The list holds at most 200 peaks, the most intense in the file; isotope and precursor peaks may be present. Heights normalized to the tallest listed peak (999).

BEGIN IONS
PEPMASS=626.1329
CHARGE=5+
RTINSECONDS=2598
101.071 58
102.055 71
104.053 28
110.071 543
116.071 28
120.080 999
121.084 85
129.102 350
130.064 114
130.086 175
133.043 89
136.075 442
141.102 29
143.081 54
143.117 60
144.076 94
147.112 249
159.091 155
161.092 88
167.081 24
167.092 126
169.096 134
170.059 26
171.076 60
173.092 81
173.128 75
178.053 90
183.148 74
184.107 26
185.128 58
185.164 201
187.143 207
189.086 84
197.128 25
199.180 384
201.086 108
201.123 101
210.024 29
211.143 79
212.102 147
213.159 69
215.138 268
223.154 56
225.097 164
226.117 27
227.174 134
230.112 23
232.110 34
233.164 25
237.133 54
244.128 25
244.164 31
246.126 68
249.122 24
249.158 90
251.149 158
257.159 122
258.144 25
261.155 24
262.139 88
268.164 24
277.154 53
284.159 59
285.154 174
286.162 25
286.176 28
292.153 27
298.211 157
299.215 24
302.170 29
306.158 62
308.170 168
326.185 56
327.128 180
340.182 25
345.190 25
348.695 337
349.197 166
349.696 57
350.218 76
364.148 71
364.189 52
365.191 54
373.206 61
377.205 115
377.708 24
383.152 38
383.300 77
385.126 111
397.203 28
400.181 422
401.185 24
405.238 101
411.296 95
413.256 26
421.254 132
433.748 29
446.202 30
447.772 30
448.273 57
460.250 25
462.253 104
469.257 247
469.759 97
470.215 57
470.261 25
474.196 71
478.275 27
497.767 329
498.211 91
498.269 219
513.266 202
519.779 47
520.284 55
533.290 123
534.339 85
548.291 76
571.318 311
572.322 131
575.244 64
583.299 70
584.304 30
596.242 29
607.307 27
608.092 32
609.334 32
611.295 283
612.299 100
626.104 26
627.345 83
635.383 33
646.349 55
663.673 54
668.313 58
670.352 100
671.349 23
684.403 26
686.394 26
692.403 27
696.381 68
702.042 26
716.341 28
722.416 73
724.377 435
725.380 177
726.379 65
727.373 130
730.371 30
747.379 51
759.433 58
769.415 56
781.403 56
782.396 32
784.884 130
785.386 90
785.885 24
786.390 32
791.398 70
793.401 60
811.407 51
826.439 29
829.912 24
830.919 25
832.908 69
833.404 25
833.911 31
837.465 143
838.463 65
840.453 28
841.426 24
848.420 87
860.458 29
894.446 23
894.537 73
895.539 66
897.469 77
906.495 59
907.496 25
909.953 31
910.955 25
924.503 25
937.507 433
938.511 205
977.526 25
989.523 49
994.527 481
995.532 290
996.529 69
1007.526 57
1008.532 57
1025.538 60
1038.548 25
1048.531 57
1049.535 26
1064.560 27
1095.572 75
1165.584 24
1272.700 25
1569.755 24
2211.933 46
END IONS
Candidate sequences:
- LLSHC[Carbamidomethyl]LLSTLAVHLPNDFTPAVH[Carbamidomethyl]ASLDK | fair
Peak annotations: 120.080 is imm F; 110.071 is imm H; 994.527 is y9+; 724.377 is b6+; 199.180 is a2+; 129.102 is y1-H2O+; 497.767 is y9++; 995.532 is y9+ isotope; 611.295 is b5+; 147.112 is y1+; 498.269 is y9++ isotope; 327.128 is internal-PND; 725.380 is b6+ isotope; 130.086 is y1-NH3+; 308.170 is internal-AVH; 837.465 is b7+; 227.174 is b2+; 421.254 is internal-LAVH; 727.373 is y6+; 784.884 is y14++; 533.290 is y5+; 385.126 is internal-SHC[Carbamidomethyl]; 462.253 is y4+; 612.299 is b5+ isotope; 498.211 is internal-LSHC[Carbamidomethyl]; 785.386 is y14++ isotope; 133.043 is imm C(cam); 262.139 is y2+; 121.084 is imm F isotope; 897.469 is y8+; 350.218 is internal-VHL; 548.291 is y10++; 1095.572 is y10+; 364.148 is internal-DFT; 474.196 is internal-PNDF; 583.299 is a5+; 832.908 is y15-NH3++; 996.529 is y9+ 2nd isotope; 696.381 is a6+; 726.379 is b6+ 2nd isotope; 838.463 is b7+ isotope; 575.244 is internal-PNDFT; 373.206 is internal-STLA; 1025.538 is b9+; 284.159 is internal-LST-H2O; 1008.532 is b9-H2O+ isotope; 1007.526 is b9-H2O+; 663.673 is y18+++; 365.191 is internal-AVH[Carbamidomethyl]; 364.189 is y6++; 786.390 is y14++ 3rd isotope; 909.953 is y16++; 833.911 is y15-NH3++ 2nd isotope; 584.304 is a5+ isotope; 826.439 is y7+; 302.170 is internal-LST; 286.176 is internal-TLA; 244.128 is y2-H2O+; 833.404 is y15-NH3++ isotope; 258.144 is y5-H2O++; 268.164 is internal-PAV; 785.885 is y14++ 2nd isotope; 841.426 is y15++

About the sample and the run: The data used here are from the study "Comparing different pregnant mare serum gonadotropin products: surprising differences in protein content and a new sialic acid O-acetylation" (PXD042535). Sample source (organism): Equus caballus. The sample: material: pregnant mare serum gonadotropin product; product: company A. Cleavage enzyme: trypsin. Spectra from Q Exactive.